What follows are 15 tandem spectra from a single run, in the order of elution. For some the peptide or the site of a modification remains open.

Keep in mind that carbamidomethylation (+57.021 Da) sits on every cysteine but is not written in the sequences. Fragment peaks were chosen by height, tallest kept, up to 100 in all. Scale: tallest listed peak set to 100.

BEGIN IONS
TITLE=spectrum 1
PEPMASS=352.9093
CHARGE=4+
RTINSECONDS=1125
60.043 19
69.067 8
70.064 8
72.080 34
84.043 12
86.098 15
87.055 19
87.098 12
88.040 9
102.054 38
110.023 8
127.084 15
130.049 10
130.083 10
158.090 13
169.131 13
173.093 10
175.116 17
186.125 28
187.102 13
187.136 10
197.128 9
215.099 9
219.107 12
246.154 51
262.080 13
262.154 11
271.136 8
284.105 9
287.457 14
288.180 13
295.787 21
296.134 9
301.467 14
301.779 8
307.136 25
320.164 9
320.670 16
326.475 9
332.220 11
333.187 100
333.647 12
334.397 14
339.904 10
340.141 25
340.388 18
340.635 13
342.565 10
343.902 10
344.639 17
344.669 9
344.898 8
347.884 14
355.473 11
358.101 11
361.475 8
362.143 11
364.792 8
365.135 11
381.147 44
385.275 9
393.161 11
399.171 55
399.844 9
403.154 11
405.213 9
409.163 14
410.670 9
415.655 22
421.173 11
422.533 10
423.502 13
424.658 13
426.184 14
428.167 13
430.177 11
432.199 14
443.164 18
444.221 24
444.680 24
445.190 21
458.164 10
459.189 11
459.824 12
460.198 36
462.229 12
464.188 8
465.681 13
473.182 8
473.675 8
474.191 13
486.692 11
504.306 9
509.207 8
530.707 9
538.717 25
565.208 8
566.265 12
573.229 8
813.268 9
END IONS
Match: NVIHGSDSVESAR and a calcium ion in place of two protons (+37.947 Da), position not fixed by the fragments, 90%
Source protein: Nucleoside diphosphate kinase (L484_001634, W9SL33)
Matched peaks:
333.187 → y3+
399.171 → y11+++
246.154 → y2+
381.147 → b7++
102.054 → Imm-E
72.080 → Imm-V
186.125 → a2+
538.717 → b10++
444.221 → y4-H2O+
415.655 → b8-H2O++
60.043 → Imm-S
87.055 → a1+
175.116 → y1+
86.098 → Imm-L/I
432.199 → y12+++
474.191 → b9++
424.658 → b8++
158.090 → y1-NH3+
465.681 → b9-NH3++
84.043 → Imm-E-H2O
462.229 → y4+
473.182 → y9++
361.475 → y10+++
573.229 → b11-H2O++

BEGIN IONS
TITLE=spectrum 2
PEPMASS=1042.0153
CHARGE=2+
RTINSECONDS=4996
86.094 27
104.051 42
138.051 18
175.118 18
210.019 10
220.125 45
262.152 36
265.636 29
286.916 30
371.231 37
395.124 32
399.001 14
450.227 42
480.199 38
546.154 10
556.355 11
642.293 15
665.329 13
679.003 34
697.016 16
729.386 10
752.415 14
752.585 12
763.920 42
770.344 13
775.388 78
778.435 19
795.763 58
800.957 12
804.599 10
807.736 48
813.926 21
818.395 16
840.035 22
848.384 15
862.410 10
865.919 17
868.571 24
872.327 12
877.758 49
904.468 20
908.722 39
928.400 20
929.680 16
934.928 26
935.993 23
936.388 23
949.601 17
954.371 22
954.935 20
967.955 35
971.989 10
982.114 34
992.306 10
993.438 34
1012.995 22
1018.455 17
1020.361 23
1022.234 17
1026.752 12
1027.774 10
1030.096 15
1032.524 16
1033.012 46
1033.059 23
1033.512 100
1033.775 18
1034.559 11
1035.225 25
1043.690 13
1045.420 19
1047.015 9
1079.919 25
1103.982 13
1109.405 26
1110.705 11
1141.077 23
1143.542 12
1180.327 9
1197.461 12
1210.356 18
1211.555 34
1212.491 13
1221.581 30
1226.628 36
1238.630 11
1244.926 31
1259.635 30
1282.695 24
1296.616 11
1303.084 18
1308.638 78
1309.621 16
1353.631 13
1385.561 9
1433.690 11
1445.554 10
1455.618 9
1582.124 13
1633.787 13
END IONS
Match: unknown

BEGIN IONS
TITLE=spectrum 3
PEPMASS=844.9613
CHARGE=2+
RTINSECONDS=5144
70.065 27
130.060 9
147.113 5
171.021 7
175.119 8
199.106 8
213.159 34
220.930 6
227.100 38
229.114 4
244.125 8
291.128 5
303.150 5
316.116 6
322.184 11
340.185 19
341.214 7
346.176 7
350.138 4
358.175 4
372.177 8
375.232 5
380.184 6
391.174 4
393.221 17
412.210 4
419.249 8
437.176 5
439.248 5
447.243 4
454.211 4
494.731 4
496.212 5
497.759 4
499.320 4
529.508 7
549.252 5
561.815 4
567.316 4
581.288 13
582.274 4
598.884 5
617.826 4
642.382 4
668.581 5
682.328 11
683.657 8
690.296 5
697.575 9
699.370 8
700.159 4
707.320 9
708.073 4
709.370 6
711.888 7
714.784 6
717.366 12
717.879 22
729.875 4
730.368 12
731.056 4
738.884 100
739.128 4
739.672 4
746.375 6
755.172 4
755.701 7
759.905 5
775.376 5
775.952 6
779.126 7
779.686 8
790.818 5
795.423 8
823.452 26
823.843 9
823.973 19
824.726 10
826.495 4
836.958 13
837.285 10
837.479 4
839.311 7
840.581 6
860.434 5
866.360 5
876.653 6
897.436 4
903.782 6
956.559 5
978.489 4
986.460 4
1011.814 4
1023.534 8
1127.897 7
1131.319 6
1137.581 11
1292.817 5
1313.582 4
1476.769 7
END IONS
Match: VLPELNGK(carb)LTGMAFR, 85%
Chemical formula: C75H125N21O21S
Calculated monoisotopic mass: 1687.9080 Da
Intensity explained: 34%
Source protein: Glyceraldehyde-3-phosphate dehydrogenase (L484_023933, W9R0D7)
Matched peaks:
738.884 → y13++
213.159 → b2+
70.065 → Imm-P
340.185 → int(LPE)
393.221 → y3+
581.288 → y5+
730.368 → y13-NH3++
682.328 → y6+
322.184 → y2+
1137.581 → y10+
795.423 → y7+
175.119 → y1+
1023.534 → y9+
1476.769 → y13+
439.248 → b4+
729.875 → y13-H2O++

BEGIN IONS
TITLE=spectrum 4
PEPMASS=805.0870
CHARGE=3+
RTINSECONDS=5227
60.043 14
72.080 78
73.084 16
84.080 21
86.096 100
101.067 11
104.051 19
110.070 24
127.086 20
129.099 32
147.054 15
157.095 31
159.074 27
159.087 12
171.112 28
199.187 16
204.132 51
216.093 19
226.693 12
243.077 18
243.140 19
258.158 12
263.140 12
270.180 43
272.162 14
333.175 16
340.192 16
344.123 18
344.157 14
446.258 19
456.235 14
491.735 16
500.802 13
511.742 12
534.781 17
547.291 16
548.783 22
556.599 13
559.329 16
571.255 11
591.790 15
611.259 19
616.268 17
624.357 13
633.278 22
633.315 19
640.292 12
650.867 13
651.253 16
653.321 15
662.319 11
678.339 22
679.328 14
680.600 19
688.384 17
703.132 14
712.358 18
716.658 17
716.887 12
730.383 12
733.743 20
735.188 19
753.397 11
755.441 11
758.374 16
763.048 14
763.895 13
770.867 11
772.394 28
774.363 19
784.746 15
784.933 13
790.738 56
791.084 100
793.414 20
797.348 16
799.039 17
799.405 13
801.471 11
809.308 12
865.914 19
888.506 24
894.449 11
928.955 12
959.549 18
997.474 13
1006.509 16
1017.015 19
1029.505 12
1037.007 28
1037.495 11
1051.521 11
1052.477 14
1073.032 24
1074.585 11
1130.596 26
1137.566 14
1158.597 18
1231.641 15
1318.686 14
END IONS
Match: VGLADK(carb)MSHISTGGGASLELLEGK, 85%
Chemical formula: C102H173N29O36S
Calculated monoisotopic mass: 2412.2319 Da
Intensity explained: 38%
Source protein: Phosphoglycerate kinase (L484_003013, W9QWX1)
Matched peaks:
86.096 → Imm-L/I
72.080 → Imm-V
204.132 → y2+
270.180 → b3+
129.099 → a2+
157.095 → b2+
1037.007 → y20++
1130.596 → y12+
888.506 → y8+
110.070 → Imm-H
84.080 → Imm-K-NH3
446.258 → y4+
104.051 → Imm-M
633.315 → b12-H2O++
959.549 → y9+
688.384 → y6+
73.084 → Imm-V isotope
758.374 → b7+
333.175 → y3+
491.735 → b9++
591.790 → b11++
1231.641 → y13+
456.235 → b5+
1318.686 → y14+
60.043 → Imm-S
784.933 → y16++
799.405 → p-NH3+++
730.383 → a7+
662.319 → b13-NH3++
801.471 → y7+

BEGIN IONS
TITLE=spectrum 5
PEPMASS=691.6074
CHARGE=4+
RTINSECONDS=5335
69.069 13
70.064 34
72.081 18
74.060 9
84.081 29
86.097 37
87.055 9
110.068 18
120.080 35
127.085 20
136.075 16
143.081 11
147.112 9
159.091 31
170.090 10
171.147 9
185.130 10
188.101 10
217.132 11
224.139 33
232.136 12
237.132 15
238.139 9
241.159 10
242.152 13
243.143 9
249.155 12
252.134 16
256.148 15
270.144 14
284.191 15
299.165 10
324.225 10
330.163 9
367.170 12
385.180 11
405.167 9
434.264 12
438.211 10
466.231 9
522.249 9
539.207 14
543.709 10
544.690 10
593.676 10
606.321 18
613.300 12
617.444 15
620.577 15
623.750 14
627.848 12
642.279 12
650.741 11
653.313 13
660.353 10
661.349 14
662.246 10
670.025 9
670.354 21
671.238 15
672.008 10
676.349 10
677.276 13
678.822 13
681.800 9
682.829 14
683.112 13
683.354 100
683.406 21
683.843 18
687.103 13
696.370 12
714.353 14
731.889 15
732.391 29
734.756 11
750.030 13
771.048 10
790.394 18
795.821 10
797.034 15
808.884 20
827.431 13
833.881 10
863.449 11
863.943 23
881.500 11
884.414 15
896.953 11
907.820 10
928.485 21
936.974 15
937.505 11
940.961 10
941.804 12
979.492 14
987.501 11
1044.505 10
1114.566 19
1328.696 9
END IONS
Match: unassigned

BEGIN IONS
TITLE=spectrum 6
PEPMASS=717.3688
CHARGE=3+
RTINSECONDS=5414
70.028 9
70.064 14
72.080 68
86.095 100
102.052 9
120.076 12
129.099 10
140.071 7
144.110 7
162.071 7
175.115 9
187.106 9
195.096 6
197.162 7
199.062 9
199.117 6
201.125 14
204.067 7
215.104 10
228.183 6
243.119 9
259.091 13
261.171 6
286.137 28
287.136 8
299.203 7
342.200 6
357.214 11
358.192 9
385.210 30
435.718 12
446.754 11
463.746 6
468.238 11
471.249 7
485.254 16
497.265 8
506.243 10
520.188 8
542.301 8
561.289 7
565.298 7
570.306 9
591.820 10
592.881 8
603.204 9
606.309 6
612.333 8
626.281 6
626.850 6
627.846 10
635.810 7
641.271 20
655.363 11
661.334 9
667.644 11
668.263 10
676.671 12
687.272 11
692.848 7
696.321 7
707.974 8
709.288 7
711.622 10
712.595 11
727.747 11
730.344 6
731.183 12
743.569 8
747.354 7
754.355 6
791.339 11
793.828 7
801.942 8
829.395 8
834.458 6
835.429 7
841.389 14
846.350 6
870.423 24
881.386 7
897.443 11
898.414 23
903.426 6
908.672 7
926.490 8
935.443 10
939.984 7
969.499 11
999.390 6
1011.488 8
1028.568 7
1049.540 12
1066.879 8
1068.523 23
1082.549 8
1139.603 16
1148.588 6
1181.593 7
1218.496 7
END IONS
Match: (carb)-LGKNGVEEVLGLGSLSDYEK, 15%; or LGK(carb)NGVEEVLGLGSLSDYEK, 10%
The fragments leave the site open.
Matched peaks under the best match:
86.095 → Imm-L/I
72.080 → Imm-V
286.137 → int(GVE)
870.423 → b8+
898.414 → y8+
1068.523 → y10+
641.271 → y5+
485.254 → b9++
1139.603 → b11+
841.389 → y7+
435.718 → b8++
969.499 → b9+
655.363 → b13++
506.243 → y9++
570.306 → b11++
1011.488 → y9+
1181.593 → y11+
881.386 → y8-NH3+
342.200 → int(EVL)
626.850 → b12++
754.355 → y6+

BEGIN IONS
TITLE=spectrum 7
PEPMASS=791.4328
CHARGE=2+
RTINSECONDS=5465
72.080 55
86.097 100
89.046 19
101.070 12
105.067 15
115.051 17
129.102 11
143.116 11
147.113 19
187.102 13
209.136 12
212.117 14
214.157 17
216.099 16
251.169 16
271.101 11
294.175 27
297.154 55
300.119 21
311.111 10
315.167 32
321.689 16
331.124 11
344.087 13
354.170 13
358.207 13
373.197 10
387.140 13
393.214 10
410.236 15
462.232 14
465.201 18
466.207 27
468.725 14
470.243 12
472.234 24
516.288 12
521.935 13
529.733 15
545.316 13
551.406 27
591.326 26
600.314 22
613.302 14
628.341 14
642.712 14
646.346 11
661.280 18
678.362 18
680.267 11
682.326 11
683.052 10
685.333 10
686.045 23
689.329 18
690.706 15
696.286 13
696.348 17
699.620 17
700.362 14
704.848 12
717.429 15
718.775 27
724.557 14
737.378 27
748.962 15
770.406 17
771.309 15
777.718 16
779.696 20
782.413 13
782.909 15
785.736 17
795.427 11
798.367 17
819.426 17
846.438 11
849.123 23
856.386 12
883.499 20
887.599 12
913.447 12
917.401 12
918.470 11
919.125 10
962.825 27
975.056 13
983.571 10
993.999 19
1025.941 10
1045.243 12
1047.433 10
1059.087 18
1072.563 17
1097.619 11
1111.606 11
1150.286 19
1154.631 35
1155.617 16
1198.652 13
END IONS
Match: GGLSIGDVAAIYK(carb)FK, 90%
Chemical formula: C73H116N18O21
Calculated monoisotopic mass: 1580.8562 Da
Intensity explained: 25%
Source protein: Mitochondrial outer membrane protein porin 2 (L484_009397, W9RIY9)
Matched peaks:
86.097 → Imm-L/I
72.080 → Imm-V
297.154 → b4-H2O+
1154.631 → y10+
315.167 → b4+
883.499 → y7+
147.113 → y1+
770.406 → b9+
115.051 → b2+
782.909 → p-NH3++
410.236 → b5-H2O+
628.341 → y4+
1097.619 → y9+
795.427 → y6-NH3+
129.102 → y1-H2O+

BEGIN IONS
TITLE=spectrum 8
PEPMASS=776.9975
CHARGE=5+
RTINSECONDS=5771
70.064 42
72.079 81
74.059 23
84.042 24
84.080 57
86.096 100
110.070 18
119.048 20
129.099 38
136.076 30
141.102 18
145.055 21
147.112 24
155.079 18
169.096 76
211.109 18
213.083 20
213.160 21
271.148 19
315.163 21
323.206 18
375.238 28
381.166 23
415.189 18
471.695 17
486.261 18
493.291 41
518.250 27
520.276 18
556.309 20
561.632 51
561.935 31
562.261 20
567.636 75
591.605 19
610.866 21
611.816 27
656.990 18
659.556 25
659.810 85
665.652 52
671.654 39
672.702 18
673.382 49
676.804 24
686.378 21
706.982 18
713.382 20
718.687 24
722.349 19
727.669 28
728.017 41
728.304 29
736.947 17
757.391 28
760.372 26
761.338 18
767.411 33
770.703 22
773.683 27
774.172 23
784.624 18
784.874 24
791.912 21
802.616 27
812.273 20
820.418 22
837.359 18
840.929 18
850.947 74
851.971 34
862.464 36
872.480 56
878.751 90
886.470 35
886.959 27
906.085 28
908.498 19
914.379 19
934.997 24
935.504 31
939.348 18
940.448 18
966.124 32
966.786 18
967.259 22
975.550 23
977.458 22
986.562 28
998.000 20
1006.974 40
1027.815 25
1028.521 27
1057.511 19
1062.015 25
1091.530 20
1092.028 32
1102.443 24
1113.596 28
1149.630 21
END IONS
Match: KGSITSVQAIYVPADDLTDPAPATTFAHLDATTVLSR with a potassium ion in place of a proton (+37.956 Da); the site is not settled, 40%
Matched peaks:
86.096 → Imm-L/I
878.751 → y25+++
72.079 → Imm-V
169.096 → b2-NH3+
567.636 → y16+++
850.947 → y16++
84.080 → Imm-K-NH3
872.480 → b9+
673.382 → b7+
70.064 → Imm-P
493.291 → b10++
1006.974 → b19++
862.464 → y8+
886.470 → y17++
966.124 → y27+++
935.504 → y18++ isotope
136.076 → Imm-Y
375.238 → y3+
757.391 → b15-NH3++
1062.015 → y20++
934.997 → y18++
975.550 → y9+
74.059 → Imm-T
315.163 → int(SVQ)
556.309 → b6-H2O+
110.070 → Imm-H

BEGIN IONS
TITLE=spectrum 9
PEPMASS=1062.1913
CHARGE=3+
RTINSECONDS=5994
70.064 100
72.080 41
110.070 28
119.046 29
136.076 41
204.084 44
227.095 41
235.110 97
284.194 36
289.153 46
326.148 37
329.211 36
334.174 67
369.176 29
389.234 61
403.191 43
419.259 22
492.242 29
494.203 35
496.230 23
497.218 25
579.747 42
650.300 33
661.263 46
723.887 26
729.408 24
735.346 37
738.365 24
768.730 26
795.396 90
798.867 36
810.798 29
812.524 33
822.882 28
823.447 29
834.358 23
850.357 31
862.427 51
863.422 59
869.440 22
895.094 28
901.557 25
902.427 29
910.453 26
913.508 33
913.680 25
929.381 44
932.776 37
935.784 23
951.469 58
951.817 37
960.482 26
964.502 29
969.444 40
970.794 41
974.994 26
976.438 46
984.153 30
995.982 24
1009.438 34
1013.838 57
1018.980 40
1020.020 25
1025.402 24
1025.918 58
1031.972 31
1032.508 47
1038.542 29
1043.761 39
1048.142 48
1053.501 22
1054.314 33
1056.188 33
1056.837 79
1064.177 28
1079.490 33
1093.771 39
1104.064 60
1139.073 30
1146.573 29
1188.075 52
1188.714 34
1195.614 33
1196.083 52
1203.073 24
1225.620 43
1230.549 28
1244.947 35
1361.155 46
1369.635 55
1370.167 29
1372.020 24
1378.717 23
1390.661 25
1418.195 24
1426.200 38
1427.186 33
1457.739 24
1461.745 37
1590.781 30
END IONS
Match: YAVICQENGLVPIVEPEILVDGPHDIEK, carrying a calcium ion in place of two protons (+37.947 Da) at an undetermined site, 40%
Matched peaks:
70.064 → Imm-P
235.110 → b2+
795.396 → y7+
334.174 → b3+
389.234 → y3+
1104.064 → y20++
1369.635 → y24++
1361.155 → y24-NH3++
1225.620 → y22++
136.076 → Imm-Y
72.080 → Imm-V
1426.200 → y25++
735.346 → b6+
1461.745 → y13+
284.194 → int(AVI)
1056.188 → p-H2O+++
984.153 → y26+++
369.176 → int(VDGP)
110.070 → Imm-H
960.482 → y17-H2O++
738.365 → y6+
1457.739 → b13+

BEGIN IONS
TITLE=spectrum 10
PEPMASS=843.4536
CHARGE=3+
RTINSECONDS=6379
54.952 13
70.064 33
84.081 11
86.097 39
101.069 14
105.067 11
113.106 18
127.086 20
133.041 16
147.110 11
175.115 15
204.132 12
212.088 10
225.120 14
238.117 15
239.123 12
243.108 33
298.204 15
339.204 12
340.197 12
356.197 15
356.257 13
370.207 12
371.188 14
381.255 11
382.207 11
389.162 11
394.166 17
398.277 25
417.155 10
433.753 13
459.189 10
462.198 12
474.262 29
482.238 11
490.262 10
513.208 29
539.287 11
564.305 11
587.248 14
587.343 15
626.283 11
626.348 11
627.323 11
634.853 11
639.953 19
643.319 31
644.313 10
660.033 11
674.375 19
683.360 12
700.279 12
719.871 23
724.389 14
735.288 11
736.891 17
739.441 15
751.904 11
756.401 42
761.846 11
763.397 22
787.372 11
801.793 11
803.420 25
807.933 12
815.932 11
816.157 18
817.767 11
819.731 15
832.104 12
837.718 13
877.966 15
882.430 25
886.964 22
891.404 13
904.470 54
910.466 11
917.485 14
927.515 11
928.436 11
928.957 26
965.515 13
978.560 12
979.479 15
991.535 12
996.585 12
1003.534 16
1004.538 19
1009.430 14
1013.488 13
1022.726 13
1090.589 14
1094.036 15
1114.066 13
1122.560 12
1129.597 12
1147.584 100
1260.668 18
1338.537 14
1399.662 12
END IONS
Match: ACNALLLK(carb)VNQIGSVTESIEAVR, 90%
Chemical formula: C107H186N32O36S
Calculated monoisotopic mass: 2527.3428 Da
Intensity explained: 38%
Source protein: phosphopyruvate hydratase (L484_003561, W9RDF9)
Matched peaks:
1147.584 → y11+
904.470 → y8+
756.401 → b7+
86.097 → Imm-L/I
643.319 → b6+
474.262 → y4+
513.208 → b5-NH3+
803.420 → y7+
886.964 → y16++
763.397 → b14++
1004.538 → y9+ isotope
674.375 → y6+
1260.668 → y12+
133.041 → Imm-C(cam)
1003.534 → y9+
587.343 → y5+
175.115 → y1+
877.966 → y16-H2O++
1090.589 → y10+
991.535 → y18-NH3++
1129.597 → y11-H2O+
910.466 → b8-NH3+
751.904 → y14++
626.283 → b6-NH3+
927.515 → b8+
634.853 → b11++
417.155 → b4+

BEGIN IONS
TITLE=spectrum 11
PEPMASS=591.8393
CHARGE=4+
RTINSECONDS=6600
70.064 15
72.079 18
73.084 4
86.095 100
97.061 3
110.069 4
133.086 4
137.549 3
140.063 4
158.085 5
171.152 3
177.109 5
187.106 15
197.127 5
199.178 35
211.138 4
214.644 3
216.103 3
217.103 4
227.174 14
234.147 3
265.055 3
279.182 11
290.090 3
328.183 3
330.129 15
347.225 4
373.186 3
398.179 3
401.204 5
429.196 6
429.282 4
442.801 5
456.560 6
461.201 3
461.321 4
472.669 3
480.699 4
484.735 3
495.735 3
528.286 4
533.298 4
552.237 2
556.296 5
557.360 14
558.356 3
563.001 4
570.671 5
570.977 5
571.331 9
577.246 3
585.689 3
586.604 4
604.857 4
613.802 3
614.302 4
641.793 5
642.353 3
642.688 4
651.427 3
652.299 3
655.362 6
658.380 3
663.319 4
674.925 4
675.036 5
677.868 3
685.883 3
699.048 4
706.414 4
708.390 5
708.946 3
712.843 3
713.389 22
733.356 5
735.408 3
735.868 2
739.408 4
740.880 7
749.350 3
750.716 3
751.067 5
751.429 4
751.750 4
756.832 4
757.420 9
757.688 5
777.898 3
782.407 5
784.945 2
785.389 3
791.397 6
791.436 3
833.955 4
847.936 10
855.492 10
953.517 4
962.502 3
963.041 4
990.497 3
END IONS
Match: none found

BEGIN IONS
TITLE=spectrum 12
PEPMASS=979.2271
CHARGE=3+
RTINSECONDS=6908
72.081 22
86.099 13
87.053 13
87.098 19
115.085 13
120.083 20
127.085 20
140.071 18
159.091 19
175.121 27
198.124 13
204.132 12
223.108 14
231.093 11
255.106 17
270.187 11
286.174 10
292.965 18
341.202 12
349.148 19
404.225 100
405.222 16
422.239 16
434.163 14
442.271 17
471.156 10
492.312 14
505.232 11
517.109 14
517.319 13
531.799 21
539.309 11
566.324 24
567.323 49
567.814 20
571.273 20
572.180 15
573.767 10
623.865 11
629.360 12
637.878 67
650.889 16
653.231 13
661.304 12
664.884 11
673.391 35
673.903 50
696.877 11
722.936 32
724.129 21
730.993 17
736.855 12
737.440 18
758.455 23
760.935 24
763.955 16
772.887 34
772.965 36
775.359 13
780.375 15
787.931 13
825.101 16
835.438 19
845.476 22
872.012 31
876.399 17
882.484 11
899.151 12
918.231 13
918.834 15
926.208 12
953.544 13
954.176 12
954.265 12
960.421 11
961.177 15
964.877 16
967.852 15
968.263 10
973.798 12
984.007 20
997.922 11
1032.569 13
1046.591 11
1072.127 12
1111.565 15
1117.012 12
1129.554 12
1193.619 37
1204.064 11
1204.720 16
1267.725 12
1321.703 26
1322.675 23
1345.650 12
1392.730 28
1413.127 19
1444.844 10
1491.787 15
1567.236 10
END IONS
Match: (carb)-VLPSIIHETLKAVVAQYNASQLITQR, 30%; or VLPSIIHETLK(carb)AVVAQYNASQLITQR, 5%
The fragments leave the site open.
Matched peaks under the best match:
404.225 → y3+
637.878 → b11++
1193.619 → y10+
673.391 → b12++
722.936 → b13++
872.012 → b16++
1392.730 → y12+
175.121 → y1+
1321.703 → y11+
758.455 → y6+
72.081 → Imm-V
845.476 → y7+
763.955 → b14-NH3++
422.239 → b4-H2O+
1491.787 → y13+
115.085 → a1+
86.099 → Imm-L/I
517.319 → y4+
953.544 → b17++
629.360 → b11-NH3++
696.877 → y12++
664.884 → b12-NH3++
1444.844 → b13+

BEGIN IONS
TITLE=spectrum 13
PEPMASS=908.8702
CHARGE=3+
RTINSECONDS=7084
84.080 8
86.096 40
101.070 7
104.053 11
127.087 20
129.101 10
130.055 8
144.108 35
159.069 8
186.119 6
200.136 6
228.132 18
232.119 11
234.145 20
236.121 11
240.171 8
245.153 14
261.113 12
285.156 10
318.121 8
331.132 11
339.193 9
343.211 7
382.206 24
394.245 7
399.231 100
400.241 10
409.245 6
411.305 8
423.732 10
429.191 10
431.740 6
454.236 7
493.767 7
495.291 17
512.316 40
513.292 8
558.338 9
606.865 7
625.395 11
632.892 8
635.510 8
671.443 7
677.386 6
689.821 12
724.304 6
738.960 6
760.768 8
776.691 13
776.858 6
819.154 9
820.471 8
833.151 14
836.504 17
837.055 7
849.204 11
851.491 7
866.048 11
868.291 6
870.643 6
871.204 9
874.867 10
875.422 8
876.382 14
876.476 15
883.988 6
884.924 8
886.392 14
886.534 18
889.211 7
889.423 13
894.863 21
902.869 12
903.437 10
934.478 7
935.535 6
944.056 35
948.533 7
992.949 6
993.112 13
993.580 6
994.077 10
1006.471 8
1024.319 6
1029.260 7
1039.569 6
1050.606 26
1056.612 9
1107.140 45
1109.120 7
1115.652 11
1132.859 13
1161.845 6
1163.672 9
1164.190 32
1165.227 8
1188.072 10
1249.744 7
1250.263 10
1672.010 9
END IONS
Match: NLK(carb)LIDVDVPVVGGHAGITILPLLSK, 40%
Matched peaks:
399.231 → b3+
1107.140 → y22++
86.096 → Imm-L/I
512.316 → b4+
1050.606 → y21++
382.206 → b3-NH3+
234.145 → y2+
228.132 → b2+
836.504 → y17++
495.291 → b4-NH3+
833.151 → y24+++
993.112 → y20++
902.869 → p-H2O+++
625.395 → b5+
129.101 → y1-H2O+
429.191 → int(DVDV)
1163.672 → y23++
1672.010 → y17+
84.080 → Imm-K-NH3
200.136 → a2+

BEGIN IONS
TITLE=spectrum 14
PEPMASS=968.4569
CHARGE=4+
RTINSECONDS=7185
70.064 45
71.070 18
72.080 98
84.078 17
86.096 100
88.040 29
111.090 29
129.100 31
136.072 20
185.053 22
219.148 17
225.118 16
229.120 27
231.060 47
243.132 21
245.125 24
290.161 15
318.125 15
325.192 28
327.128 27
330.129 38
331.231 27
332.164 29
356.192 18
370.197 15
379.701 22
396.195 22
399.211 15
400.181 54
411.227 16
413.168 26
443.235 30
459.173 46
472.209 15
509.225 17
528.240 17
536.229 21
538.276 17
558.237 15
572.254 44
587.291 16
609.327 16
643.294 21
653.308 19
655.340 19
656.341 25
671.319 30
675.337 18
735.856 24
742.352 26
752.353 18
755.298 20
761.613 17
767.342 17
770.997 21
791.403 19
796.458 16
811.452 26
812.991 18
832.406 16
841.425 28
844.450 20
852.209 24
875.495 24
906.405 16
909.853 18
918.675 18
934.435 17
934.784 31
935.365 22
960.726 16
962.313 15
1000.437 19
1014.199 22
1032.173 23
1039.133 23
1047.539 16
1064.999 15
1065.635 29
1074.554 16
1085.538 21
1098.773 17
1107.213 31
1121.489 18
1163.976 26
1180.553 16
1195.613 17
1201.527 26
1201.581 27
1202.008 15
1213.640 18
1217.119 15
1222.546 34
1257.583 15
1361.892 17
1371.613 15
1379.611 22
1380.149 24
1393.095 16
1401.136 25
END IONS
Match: no peptide assigned

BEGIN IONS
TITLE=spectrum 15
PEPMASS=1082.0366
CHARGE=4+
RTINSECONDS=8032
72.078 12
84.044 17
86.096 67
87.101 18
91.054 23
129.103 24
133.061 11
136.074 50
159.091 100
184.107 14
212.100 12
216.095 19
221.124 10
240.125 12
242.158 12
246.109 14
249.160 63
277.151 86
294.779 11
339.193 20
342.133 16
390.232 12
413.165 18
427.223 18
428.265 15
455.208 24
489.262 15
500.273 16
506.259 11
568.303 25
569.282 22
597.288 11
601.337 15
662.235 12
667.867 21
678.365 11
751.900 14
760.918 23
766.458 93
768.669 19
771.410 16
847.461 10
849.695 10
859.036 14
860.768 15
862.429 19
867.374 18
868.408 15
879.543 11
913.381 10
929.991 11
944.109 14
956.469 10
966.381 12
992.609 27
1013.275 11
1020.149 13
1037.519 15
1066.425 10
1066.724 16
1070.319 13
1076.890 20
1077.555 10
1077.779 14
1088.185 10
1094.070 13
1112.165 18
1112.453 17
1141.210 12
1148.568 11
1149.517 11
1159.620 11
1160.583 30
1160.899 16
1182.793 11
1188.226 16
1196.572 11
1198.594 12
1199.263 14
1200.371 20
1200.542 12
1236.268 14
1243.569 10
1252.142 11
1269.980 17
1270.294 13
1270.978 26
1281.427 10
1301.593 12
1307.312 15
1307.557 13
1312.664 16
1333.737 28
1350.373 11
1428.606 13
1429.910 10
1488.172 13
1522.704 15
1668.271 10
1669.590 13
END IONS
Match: LYIQTLDPADEDKFDFDILDTTTIWPEDLIPLQPVGR + a sodium ion in place of a proton (+21.982 Da) (site open), 40%
Matched peaks:
159.091 → Imm-W
766.458 → y7+
277.151 → b2+
86.096 → Imm-L/I
249.160 → a2+
136.074 → Imm-Y
992.609 → y9+
413.165 → int(PADE)
427.223 → int(TLDP)
84.044 → Imm-E-H2O
1269.980 → y33+++
771.410 → y13++
1312.664 → y34+++
428.265 → y4+
601.337 → b5-H2O+
1077.779 → p-NH3++++
1236.268 → y32+++
1198.594 → y31+++
72.078 → Imm-V
390.232 → b3+
879.543 → y8+
678.365 → y12++
506.259 → int(YIQT)
847.461 → b7+
1077.555 → p-H2O++++
956.469 → b16++

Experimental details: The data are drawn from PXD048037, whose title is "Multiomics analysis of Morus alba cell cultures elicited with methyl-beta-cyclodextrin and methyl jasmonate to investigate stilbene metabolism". Sample organism: Morus alba. Conditions of this sample: material: suspension culture cells; extract: total protein, phenol extraction, tryptic digest. The protease here was trypsin. Which instrument and fragmentation? 6550 iFunnel Q-TOF LC/MS and CID.